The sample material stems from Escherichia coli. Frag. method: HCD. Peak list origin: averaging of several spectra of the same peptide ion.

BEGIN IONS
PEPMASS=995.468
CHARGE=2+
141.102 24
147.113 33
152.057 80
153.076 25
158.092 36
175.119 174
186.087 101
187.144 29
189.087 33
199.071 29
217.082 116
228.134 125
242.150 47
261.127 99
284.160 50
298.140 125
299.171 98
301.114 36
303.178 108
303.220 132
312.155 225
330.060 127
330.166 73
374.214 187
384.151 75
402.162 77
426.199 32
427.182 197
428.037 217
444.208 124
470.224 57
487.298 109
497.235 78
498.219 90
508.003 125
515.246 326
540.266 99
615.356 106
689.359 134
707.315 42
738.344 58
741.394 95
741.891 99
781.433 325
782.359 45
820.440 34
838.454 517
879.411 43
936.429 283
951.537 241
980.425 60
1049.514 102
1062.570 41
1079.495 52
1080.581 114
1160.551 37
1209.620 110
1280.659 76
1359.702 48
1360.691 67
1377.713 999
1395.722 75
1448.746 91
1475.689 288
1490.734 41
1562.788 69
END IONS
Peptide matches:
  DTINAPAEELGPS(ph)QLAQR	99%
Modified residues: phosphorylation on S13 | Chemical formula: C80H133N24O33P | Monoisotopic mass: 1988.9204 Da | Share of listed intensity explained: 77% | Order not shown by the fragments: D1-T2, P6-E9
Fragment matches: y1-NH3 158.092, y1 175.119, int(NA) 186.087, a2 189.087, b2-H2O 199.071, b2 217.082, int(IN) 228.134, int(QL) 242.150, int(PAE) 298.140, int(INA) 299.171, y2 303.178, b3-H2O 312.155, b3 330.166, y3 374.214, b4-H2O 426.199, b4-NH3 427.182, b4 444.208, y4 487.298, b5-H2O 497.235, b5-NH3 498.219, b5 515.246, int(PAEEL) 540.266, y5 615.356, y13-H3PO4^2 689.359, y13^2 738.344, y7-H3PO4 781.433, y6 782.359, y8-H3PO4 838.454, y7 879.411, y8 936.429, y9-H3PO4 951.537, y9 1049.514, y10-H3PO4 1080.581, y10-H2O 1160.551, y11-H3PO4 1209.620, y12-H3PO4 1280.659, y13-H3PO4 1377.713, y14-H3PO4 1448.746, y13 1475.689, y15-H3PO4 1562.788